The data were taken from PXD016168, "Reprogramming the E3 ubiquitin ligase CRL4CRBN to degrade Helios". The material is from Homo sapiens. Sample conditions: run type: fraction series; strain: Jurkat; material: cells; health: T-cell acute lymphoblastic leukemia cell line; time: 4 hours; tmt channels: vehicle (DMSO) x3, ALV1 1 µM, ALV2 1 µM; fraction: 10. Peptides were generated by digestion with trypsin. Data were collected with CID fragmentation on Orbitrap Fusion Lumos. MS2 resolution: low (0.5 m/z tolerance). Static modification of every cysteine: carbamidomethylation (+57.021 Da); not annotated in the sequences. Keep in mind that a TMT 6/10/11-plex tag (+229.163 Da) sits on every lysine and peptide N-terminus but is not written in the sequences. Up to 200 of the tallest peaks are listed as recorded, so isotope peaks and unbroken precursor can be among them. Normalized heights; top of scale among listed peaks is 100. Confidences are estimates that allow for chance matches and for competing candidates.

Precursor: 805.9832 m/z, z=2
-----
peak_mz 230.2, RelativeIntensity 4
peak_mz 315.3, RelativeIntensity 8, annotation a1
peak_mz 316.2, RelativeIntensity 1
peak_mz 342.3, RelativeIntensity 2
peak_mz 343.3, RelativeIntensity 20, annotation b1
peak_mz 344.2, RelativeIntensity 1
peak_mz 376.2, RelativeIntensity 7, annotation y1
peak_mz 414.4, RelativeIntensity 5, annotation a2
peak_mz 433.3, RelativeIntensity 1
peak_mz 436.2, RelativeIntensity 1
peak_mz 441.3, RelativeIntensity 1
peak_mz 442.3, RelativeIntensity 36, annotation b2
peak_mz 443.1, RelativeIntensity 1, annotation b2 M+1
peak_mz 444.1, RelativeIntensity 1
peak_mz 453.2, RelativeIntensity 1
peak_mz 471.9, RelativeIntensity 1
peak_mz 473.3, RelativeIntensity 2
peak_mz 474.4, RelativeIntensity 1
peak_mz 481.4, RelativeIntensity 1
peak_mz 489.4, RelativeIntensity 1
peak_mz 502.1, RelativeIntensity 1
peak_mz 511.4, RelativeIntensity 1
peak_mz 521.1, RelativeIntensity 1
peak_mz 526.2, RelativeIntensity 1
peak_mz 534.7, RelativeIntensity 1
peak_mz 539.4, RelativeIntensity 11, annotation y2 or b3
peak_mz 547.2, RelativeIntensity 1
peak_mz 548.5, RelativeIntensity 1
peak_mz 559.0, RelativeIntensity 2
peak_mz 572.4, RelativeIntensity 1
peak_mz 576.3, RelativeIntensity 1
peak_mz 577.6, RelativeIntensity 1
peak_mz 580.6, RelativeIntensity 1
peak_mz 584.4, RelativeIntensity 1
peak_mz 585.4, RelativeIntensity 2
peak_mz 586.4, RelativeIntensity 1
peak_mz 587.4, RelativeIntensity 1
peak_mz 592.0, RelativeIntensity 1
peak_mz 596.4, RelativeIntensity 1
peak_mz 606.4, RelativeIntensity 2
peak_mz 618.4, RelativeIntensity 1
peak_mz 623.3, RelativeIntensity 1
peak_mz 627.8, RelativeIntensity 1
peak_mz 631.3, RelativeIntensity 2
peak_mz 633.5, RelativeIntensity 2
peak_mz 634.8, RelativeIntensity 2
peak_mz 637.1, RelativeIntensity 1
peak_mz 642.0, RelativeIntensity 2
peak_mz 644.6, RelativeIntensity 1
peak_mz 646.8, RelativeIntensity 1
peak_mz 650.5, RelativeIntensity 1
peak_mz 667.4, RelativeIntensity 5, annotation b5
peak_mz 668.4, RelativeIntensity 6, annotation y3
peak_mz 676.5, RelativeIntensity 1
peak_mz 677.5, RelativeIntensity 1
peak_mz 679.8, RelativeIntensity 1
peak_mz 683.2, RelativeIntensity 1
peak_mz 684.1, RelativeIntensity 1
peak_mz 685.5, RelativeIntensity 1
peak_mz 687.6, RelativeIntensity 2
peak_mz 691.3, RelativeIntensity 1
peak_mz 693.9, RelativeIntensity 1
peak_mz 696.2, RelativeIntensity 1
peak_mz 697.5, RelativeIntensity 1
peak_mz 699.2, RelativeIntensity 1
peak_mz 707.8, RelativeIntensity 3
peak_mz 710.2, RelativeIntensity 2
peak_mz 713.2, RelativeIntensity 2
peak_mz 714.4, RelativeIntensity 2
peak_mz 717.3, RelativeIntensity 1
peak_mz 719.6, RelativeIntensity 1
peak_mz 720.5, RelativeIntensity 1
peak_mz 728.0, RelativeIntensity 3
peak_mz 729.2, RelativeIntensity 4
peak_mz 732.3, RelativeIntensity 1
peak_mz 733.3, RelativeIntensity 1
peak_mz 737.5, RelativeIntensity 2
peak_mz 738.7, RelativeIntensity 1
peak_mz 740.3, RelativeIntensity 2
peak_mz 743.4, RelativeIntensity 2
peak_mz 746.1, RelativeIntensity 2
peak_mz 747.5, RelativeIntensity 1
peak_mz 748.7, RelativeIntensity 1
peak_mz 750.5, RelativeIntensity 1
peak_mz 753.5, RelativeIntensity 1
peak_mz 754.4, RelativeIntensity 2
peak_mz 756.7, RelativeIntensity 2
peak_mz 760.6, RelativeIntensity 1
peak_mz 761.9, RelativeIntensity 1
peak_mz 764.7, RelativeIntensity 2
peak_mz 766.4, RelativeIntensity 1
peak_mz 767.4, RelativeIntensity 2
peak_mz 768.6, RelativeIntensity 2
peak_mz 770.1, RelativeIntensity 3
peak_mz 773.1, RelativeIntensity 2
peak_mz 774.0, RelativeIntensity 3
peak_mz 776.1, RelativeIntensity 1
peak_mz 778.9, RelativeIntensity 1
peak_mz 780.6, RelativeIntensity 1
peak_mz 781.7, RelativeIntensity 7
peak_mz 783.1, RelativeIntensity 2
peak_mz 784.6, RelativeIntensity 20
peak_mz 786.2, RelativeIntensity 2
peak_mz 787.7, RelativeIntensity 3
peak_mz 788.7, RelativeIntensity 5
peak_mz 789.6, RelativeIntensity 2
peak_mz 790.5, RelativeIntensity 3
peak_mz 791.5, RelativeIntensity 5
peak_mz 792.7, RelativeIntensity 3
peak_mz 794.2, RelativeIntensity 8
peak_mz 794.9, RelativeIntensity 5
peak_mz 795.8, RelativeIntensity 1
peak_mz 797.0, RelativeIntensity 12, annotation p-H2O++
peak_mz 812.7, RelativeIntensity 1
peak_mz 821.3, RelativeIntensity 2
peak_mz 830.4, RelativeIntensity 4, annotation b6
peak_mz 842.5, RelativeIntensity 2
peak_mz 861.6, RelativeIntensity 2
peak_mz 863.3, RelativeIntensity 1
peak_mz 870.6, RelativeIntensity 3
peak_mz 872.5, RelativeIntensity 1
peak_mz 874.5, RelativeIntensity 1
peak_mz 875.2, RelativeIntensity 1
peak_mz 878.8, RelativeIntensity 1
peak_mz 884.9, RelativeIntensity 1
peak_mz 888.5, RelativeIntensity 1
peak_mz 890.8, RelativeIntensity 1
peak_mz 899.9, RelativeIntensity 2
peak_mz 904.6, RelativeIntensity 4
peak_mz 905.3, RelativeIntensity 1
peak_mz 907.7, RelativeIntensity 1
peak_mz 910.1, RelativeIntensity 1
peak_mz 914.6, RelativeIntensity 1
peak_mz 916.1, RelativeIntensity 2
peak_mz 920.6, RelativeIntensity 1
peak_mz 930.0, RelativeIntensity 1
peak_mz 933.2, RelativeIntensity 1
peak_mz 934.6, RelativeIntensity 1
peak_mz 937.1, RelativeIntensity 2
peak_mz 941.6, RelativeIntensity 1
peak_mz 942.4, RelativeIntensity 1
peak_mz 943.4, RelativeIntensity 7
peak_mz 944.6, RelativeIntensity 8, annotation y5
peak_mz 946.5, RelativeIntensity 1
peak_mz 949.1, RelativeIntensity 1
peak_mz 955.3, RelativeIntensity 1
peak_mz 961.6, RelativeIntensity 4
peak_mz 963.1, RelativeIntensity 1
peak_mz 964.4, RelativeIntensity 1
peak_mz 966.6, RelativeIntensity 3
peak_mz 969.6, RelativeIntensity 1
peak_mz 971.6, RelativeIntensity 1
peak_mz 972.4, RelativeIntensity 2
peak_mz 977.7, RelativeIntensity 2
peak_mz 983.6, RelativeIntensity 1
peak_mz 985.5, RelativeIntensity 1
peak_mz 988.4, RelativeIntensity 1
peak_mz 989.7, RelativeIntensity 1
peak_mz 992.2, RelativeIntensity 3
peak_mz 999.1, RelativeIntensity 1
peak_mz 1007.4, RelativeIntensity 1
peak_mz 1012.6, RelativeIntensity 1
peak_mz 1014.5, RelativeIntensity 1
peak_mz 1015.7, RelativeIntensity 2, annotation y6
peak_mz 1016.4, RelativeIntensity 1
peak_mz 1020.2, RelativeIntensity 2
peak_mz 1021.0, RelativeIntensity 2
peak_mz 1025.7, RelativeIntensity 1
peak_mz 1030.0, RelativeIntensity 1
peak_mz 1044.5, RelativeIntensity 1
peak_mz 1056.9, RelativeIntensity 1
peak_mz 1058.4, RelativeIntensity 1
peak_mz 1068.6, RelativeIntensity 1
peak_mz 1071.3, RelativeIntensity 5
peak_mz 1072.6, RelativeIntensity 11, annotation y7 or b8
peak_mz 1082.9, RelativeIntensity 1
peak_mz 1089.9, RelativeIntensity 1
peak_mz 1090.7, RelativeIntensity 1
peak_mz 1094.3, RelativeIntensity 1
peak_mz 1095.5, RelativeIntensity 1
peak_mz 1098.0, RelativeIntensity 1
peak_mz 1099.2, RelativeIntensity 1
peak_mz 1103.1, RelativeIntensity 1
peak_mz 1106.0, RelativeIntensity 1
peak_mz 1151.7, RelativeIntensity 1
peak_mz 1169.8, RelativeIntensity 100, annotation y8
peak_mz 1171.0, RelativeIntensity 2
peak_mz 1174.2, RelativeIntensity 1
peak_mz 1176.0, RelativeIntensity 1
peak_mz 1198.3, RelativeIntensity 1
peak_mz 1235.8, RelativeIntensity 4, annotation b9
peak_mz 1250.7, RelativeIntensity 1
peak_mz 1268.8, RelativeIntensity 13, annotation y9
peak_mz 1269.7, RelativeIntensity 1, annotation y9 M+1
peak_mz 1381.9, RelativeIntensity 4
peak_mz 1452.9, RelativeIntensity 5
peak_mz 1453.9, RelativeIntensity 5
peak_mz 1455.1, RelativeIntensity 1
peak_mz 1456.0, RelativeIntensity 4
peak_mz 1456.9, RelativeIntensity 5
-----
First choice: LVPGAYLEYK
Assignment confidence: very strong
PTMs: only the fixed ones
Elemental formula: C72[13C]8H125N13[15N]2O19
Calculated mass: 1609.9485 Da
Error: +2.1 ppm
Explained intensity: 44%
Species: Homo sapiens
Order taken from the database: P3-G4, E8-Y9